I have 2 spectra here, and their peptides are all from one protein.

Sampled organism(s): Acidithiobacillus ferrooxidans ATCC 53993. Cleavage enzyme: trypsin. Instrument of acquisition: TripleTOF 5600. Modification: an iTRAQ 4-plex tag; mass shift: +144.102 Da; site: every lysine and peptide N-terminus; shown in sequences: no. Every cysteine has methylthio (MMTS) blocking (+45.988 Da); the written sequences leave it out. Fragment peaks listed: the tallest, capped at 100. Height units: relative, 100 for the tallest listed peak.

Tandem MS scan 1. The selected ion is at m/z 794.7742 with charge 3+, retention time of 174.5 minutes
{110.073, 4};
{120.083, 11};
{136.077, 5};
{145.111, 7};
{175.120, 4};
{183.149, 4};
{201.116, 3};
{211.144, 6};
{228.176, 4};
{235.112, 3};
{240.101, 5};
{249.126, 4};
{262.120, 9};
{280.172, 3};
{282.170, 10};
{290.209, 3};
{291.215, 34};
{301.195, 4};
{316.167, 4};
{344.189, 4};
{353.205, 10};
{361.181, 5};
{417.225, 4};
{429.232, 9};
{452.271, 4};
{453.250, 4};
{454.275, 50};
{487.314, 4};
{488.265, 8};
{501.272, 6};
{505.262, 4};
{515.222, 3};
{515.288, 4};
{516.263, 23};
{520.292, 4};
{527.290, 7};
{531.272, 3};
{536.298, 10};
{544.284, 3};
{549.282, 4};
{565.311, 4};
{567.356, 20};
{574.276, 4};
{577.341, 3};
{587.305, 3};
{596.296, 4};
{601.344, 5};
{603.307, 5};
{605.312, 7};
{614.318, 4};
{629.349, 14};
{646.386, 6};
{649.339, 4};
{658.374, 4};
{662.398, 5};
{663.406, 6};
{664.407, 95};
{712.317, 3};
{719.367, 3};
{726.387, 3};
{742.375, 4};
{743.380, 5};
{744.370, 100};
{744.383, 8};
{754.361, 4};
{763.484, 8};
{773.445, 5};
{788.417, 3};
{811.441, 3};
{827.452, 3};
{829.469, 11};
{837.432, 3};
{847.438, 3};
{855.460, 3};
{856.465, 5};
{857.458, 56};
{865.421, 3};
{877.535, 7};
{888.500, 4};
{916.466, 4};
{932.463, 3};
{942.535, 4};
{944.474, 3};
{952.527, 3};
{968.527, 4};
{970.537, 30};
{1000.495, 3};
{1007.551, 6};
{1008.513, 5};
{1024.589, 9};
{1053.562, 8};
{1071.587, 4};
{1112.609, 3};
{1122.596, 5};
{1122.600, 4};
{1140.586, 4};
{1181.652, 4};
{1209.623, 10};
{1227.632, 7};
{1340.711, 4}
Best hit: HAYLDLLTSSLFNVPLYK
Certainty: high
Labelled peaks: 110.073: immonium H; 120.083: immonium F; 136.077: immonium Y; 183.149: internal PL-CO; 211.144: internal PL; 282.170: b1+; 291.215: y1+; 353.205: b2+; 429.232: b6++; 454.275: y2+; 488.265: a3+; 505.262: internal YLDL; 516.263: b3+; 527.290: b8-H2O++; 536.298: b8++; 567.356: y3+; 614.318: b10-H2O++; 629.349: b4+; 664.407: y4+; 744.383: b5+; 763.484: y5+; 829.469: a6+; 857.458: b6+; 877.535: y6+; 952.527: b7-H2O+; 970.537: b7+; 1007.551: y7-NH3+; 1024.589: y7+; 1053.562: b8-H2O+; 1071.587: b8+; 1227.632: b10-H2O+; 1340.711: b11-H2O+

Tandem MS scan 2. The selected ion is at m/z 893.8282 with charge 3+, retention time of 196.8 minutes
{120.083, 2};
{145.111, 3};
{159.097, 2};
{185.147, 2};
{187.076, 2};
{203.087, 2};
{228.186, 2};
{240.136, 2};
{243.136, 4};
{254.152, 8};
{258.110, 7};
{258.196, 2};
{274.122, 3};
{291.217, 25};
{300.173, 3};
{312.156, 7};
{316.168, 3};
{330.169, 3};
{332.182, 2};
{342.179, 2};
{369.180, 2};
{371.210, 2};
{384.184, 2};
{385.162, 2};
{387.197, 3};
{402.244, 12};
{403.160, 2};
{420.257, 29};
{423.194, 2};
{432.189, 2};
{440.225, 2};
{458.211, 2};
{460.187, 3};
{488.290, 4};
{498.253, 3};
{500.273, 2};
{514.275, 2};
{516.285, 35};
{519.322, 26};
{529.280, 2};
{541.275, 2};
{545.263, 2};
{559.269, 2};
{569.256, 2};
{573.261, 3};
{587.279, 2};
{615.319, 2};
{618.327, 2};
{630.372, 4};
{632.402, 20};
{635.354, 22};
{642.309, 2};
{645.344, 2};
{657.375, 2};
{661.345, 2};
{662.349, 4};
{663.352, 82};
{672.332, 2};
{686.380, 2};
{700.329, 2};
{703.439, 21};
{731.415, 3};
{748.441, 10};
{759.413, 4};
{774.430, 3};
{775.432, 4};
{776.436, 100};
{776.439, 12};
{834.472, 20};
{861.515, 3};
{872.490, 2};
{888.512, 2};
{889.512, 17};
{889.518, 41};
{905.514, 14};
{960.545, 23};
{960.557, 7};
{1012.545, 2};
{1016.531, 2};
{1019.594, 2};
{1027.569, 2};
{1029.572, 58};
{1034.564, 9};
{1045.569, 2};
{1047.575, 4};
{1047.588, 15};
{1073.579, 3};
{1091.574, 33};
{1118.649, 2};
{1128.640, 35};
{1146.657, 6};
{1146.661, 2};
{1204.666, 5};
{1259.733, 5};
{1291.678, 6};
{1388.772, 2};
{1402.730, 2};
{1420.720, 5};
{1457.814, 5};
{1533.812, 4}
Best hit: LSGNFLIASVIESLGEAMALVEK
Certainty: high
Labelled peaks: 120.083: immonium F; 258.196: b1+; 274.122: internal AMA; 291.217: y1+; 316.168: internal MAL; 402.244: b3+; 403.160: internal EAMA; 420.257: y2+; 488.290: a4+; 516.285: b4+; 519.322: y3+; 632.402: y4+; 635.354: a5+; 645.344: b5-H2O+; 663.352: b5+; 703.439: y5+; 748.441: a6+; 759.413: b6-NH3+; 776.439: b6+; 834.472: y6+; 872.490: b7-NH3+; 889.518: b7+; 905.514: y7+; 960.557: b8+; 1016.531: y8-H2O+; 1019.594: a9+; 1029.572: b9-H2O+; 1034.564: y8+; 1047.588: b9+; 1073.579: y9-H2O+; 1091.574: y9+; 1128.640: b10-H2O+; 1146.661: b10+; 1204.666: y10+; 1259.733: b11+; 1291.678: y11+; 1388.772: b12+; 1402.730: y12-H2O+; 1420.720: y12+; 1457.814: b13-H2O+; 1533.812: y13+

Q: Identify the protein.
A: NAD(P)-dependent oxidoreductase (DN052_07925, A0A2W1KPB3).

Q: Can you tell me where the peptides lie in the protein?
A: LSGNFLIASVIESLGEAMALVEK (171-193), HAYLDLLTSSLFNVPLYK (199-216).

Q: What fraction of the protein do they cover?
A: 41 of its 293 residues (14%).